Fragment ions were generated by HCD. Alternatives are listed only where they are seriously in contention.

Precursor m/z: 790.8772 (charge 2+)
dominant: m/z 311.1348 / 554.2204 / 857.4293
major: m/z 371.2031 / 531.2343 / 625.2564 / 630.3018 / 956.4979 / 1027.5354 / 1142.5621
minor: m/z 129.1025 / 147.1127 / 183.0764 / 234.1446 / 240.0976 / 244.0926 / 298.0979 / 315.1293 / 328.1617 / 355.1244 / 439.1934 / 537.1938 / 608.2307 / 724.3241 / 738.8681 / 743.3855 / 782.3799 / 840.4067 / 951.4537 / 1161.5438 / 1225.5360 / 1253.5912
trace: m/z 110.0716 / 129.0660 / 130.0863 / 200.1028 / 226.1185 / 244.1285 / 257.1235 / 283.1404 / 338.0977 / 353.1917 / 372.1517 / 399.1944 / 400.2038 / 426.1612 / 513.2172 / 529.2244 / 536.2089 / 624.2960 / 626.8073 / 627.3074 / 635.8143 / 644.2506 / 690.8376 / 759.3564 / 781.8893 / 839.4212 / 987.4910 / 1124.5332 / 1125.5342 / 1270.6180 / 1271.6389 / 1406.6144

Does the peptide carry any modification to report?
Yes. On the peptide: cyclisation to pyroglutamate on the N-terminus and carbamidomethylation on C11.

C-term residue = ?
K, lysine.

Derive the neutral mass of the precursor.
First m/z − 1.00728, then × 2: 1579.740 Da.

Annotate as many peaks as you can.
147.1127 [y1 +K] | 234.1446 [y2 +S] | 371.2031 [y3 +H] | 531.2343 [y4 +C[Carbamidomethyl]] | 630.3018 [y5 +V] | 743.3855 [y6 +I] | 857.4293 [y7 +N] | 956.4979 [y8 +V] | 1027.5354 [y9 +A] | 1142.5621 [y10 +D] | 1270.6180 [y11 +Q] | 635.8143 [y11^2] | 183.0764 [b2 +[Gln->pyro-Glu]-QA] | 311.1348 [b3 +Q] | 439.1934 [b4 +Q] | 554.2204 [b5 +D] | 625.2564 [b6 +A] | 724.3241 [b7 +V] | 951.4537 [b9 +NI] | 129.1025 [y1-H2O] | 130.0863 [y1-NH3] | 353.1917 [y3-H2O] | 839.4212 [y7-H2O] | 840.4067 [y7-NH3] | 1125.5342 [y10-NH3] | 1253.5912 [y11-NH3] | 626.8073 [y11-H2O^2] | 690.8376 [y12-H2O^2] | 536.2089 [b5-H2O] | 537.1938 [b5-NH3] | 608.2307 [b6-NH3] | 283.1404 [a3] | 200.1028 [int. AQ] | 244.0926 [int. QD] | 257.1235 [int. QQ] | 298.0979 [int. C[Carbamidomethyl]H] | 315.1293 [int. QDA] | 328.1617 [int. AQQ] | 372.1517 [int. QQD] | 110.0716 [H immonium] | 627.3074 [y11-H2O^2 isotope]

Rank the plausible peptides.
[Gln->pyro-Glu]-QAQQDAVNIVC[Carbamidomethyl]HSK
Conf.: very strong
Other possibilities: none close

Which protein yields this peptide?
26S proteasome non-ATPase regulatory subunit 4 (PSMD4, P55036), residues 27 to 40.